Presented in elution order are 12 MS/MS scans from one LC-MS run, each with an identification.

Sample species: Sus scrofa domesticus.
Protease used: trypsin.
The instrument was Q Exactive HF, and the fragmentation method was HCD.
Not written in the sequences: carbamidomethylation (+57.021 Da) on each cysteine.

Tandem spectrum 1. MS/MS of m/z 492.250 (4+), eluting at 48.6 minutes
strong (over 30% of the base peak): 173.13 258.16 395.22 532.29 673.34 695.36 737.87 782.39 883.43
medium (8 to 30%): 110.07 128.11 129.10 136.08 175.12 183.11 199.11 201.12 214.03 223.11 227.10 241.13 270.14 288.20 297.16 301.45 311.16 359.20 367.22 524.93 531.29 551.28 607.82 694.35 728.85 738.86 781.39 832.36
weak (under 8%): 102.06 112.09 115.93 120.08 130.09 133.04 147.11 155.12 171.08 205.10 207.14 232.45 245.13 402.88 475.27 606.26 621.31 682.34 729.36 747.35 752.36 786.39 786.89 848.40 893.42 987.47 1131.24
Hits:
1) TRHPEMLLRPESCPSR	almost certain
Bond coverage: 10 of 15 | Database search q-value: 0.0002 | Observed mass: 1964.971 Da | Residues whose order the peaks leave open: T1-R2, L8-R9, P10-E11, S12-C13, P14-S15
Fragment assignments: {"y11(2+)": 673.34, "y12(2+)": 737.87, "b2": 258.16, "b3": 395.22, "y1": 175.12, "immonium H": 110.07, "y7": 832.36, "y10(2+)": 607.82, "y9(2+)": 551.28, "b5(2+)": 311.16, "b2-NH3": 241.13, "y12-H2O(2+)": 728.85, "a3": 367.22, "y3": 359.20, "y12-NH3(2+)": 729.36, "b5": 621.31, "y5": 606.26, "immonium C(cam)": 133.04, "immonium R-NH3": 112.09, "y13(2+) 13C": 786.89, "b7-NH3": 848.40, "immonium E": 102.06, "b6": 752.36, "y13(2+)": 786.39, "y2-NH3": 245.13}

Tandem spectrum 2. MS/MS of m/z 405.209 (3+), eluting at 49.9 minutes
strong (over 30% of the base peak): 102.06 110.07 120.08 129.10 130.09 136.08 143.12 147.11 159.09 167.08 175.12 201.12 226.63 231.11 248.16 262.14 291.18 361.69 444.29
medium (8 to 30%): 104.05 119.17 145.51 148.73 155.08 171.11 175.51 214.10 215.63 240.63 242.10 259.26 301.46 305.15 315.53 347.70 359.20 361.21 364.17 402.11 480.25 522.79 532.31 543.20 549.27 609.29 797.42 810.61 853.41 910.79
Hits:
1) RWHELMVDK	almost certain
Bond coverage: 6 of 8 | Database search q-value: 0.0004 | Observed mass: 1212.605 Da | Residues whose order the peaks leave open: R1-H3
Fragment assignments: {"y1-H2O": 129.10, "y1": 147.11, "immonium H": 110.07, "y1-NH3": 130.09, "immonium W": 159.09, "y2": 262.14, "b5(2+)": 361.69, "immonium E": 102.06, "b3": 480.25, "b4(2+)": 305.15, "b4": 609.29, "b6": 853.41, "b3(2+)": 240.63, "immonium M": 104.05, "y3": 361.21}

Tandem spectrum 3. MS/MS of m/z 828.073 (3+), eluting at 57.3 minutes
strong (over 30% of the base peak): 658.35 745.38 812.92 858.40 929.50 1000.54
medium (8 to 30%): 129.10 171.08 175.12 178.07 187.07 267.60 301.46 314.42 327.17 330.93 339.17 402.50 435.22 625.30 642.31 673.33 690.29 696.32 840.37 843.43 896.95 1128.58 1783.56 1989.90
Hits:
1) TDKTDEPAPGPSSAQAALSPEEKR	highly likely
Bond coverage: 8 of 23 | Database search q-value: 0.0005 | Observed mass: 2481.197 Da | Residues whose order the peaks leave open: T1-E6, P7-A8, P9-A14, A17-L18, P20-K23
Fragment assignments: {"y16(2+)": 812.92, "y5": 658.35, "y9": 1000.54, "y6": 745.38, "y8": 929.50, "b8": 858.40, "y10": 1128.58, "b6": 690.29, "y1": 175.12, "b8-H2O": 840.37, "internal-PGPS": 339.17, "b3-H2O": 327.17}

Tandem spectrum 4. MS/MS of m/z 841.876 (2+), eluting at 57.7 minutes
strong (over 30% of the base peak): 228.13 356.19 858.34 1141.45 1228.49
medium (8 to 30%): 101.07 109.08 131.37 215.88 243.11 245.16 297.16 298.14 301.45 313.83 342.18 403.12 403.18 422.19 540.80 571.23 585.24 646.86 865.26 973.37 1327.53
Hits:
1) LNQVSPADSGEYSCR	almost certain
Bond coverage: 8 of 14 | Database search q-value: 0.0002 | Observed mass: 1681.737 Da | Residues whose order the peaks leave open: L1-N2, P6-A7, S9-E11, S13-R15
Fragment assignments: {"y10": 1141.45, "y11": 1228.49, "b3": 356.19, "y7": 858.34, "b2": 228.13, "immonium Q": 101.07, "internal-NQ": 243.11, "y12": 1327.53, "y8": 973.37, "internal-NQV": 342.18, "y3": 422.19, "y10(2+)": 571.23, "y4": 585.24}

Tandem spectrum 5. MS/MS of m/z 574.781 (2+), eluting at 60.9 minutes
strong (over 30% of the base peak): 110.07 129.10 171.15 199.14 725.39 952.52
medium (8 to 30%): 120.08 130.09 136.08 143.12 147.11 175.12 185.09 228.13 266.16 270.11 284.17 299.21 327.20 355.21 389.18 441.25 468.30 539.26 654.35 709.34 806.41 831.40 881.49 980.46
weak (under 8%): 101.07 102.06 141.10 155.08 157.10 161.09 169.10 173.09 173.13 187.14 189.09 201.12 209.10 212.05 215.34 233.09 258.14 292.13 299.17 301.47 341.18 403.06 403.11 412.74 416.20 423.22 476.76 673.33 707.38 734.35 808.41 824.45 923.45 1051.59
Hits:
1) APGDVTGQFEK	highly likely
Bond coverage: 7 of 10 | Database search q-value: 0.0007 | Observed mass: 1147.547 Da | Residues whose order the peaks leave open: T6-Q8, F9-E10
Fragment assignments: {"y1-H2O": 129.10, "y1": 147.11, "y9": 980.46, "y10(2+)": 539.26, "y1-NH3": 130.09, "immonium F": 120.08, "y6": 709.34, "y8": 923.45, "y3": 423.22, "y2-H2O": 258.14, "b2": 169.10, "immonium E": 102.06, "y7": 808.41, "a2": 141.10, "immonium Q": 101.07}

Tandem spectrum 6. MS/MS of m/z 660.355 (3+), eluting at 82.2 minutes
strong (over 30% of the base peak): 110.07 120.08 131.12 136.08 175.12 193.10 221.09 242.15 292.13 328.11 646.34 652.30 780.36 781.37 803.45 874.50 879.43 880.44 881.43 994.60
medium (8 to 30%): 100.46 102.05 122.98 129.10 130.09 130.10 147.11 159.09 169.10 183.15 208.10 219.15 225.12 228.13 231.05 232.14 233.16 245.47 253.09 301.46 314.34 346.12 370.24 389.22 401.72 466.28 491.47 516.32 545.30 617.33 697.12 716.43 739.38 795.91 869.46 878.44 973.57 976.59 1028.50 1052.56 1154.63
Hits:
1) LQFIADHCPPLRAEALK	highly likely
Bond coverage: 7 of 16 | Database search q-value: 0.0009 | Observed mass: 1978.043 Da | Residues whose order the peaks leave open: L1-Q2, A5-D6, P9-L16
Fragment assignments: {"y9": 994.60, "b2": 242.15, "immonium F": 120.08, "immonium H": 110.07, "y11(2+)": 646.34, "immonium E": 102.05, "y1-H2O": 129.10, "y1-NH3": 130.09, "y15(2+)": 869.46, "y13(2+)": 739.38, "y1": 147.11, "y10": 1154.63, "b2-NH3": 225.12, "b3": 389.22, "y9-H2O": 976.59}
Likely interfering peptide: GYAFVQYANER, charge 2, m/z 659.31; its peaks: y1 175.12, b2 221.09, b3 292.13, y5 652.30, y6 780.36, y7 879.43

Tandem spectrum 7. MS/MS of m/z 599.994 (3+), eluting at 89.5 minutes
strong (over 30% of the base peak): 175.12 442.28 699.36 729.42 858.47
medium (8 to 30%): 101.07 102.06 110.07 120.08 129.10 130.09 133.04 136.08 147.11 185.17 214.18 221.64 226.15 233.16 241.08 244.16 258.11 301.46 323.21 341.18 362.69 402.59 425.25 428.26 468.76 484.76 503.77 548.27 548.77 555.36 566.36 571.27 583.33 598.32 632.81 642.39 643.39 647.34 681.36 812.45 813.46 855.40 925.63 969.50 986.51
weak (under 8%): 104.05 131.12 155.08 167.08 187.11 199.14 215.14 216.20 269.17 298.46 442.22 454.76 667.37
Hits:
1) KPDSGLTLQESSIPGLR	almost certain
Bond coverage: 11 of 16 | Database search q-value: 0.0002 | Observed mass: 1796.960 Da | Residues whose order the peaks leave open: K1-P2, S4-L6, P14-L16
Fragment assignments: {"y4": 442.28, "y7": 729.42, "y8": 858.47, "b7": 699.36, "y1": 175.12, "y6": 642.39, "b7-H2O": 681.36, "y4-NH3": 425.25, "b8": 812.45, "b6": 598.32, "b3": 341.18, "immonium Q": 101.07, "y4(2+)": 221.64, "b2": 226.15, "y5": 555.36, "internal-PDSGLT": 571.27, "y9-NH3": 969.50, "y9-H2O(2+)": 484.76, "internal-QE": 258.11, "immonium E": 102.06, "internal-PG": 155.08, "internal-LT": 215.14}

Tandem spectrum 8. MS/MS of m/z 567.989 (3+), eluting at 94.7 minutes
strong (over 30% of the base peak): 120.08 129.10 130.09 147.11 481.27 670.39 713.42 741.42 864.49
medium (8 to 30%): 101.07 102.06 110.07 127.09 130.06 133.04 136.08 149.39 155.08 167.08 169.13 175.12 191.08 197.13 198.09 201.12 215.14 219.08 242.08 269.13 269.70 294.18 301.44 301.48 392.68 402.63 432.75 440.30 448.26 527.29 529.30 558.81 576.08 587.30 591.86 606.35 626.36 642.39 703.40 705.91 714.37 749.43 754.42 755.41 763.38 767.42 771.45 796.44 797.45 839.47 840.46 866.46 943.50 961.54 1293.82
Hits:
1) RLAVTEAPPSFSSVLK	highly likely
Bond coverage: 6 of 15 | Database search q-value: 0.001 | Observed mass: 1700.945 Da | Residues whose order the peaks leave open: R1-V4, T5-E6, S10-L15
Fragment assignments: {"b6": 670.39, "b7": 741.42, "immonium F": 120.08, "y1": 147.11, "y8": 864.49, "y1-H2O": 129.10, "y9(2+)": 481.27, "y1-NH3": 130.09, "immonium E": 102.06, "y9": 961.54, "y8(2+)": 432.75, "a6": 642.39, "y7": 767.42, "y7-H2O": 749.43, "b2-NH3(2+)": 127.09, "y4-NH3(2+)": 215.14, "b4": 440.30}

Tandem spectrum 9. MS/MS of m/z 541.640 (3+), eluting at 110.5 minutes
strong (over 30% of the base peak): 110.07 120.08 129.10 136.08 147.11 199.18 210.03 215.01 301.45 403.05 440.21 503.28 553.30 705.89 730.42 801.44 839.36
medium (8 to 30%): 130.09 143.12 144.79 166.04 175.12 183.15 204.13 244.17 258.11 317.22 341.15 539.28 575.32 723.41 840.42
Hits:
1) LPENVVAVANLGEAVK	highly likely
Bond coverage: 7 of 15 | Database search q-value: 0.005 | Observed mass: 1621.898 Da | Residues whose order the peaks leave open: L1-V5, V6-A7, N10-L11, G12-E13, A14-V15
Fragment assignments: {"y1-H2O": 129.10, "b5": 553.30, "y5": 503.28, "y1": 147.11, "internal-PENV": 440.21, "y7": 730.42, "y8": 801.44, "a2": 183.15, "b7": 723.41, "internal-GEA": 258.11, "y3": 317.22, "y1-NH3": 130.09, "internal-PEN": 341.15}

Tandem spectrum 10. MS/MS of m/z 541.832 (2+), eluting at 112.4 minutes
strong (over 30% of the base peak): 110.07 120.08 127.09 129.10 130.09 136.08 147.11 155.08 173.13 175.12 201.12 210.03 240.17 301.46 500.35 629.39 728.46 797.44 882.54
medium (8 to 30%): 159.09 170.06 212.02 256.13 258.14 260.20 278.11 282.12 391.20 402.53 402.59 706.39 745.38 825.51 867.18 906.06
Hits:
1) SLGPVELVLR	almost certain
Bond coverage: 6 of 9 | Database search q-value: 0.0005 | Observed mass: 1081.649 Da | Residues whose order the peaks leave open: S1-L2, L7-L9
Fragment assignments: {"y8": 882.54, "a2": 173.13, "y6": 728.46, "y5": 629.39, "y4": 500.35, "y1": 175.12, "b2": 201.12, "y7": 825.51, "b3": 258.14}

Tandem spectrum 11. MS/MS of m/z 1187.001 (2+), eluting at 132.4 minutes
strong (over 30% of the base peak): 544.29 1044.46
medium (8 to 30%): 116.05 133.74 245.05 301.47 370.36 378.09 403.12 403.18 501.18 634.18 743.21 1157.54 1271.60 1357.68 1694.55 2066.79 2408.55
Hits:
1) DSCGCYSVSSILPGCADPWNK	highly likely
Bond coverage: 4 of 20 | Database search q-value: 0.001 | Observed mass: 2371.987 Da | Residues whose order the peaks leave open: D1-Y6, S7-I11, P13-D17, P18-K21
Fragment assignments: {"y9": 1044.46, "y4": 544.29, "y10": 1157.54, "internal-PGCAD": 501.18, "b6": 743.21, "internal-CGC": 378.09}

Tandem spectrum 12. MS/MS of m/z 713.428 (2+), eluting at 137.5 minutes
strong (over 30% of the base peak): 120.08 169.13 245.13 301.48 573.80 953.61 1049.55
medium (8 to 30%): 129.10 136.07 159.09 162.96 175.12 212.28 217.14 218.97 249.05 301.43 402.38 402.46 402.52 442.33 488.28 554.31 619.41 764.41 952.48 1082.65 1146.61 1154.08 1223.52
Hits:
1) LMVEPLQTILIR	highly likely
Bond coverage: 4 of 11 | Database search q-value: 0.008 | Observed mass: 1424.841 Da | Residues whose order the peaks leave open: L1-M2, P5-I11
Fragment assignments: {"y8": 953.61, "b2": 245.13, "y1": 175.12, "a2": 217.14, "y9": 1082.65}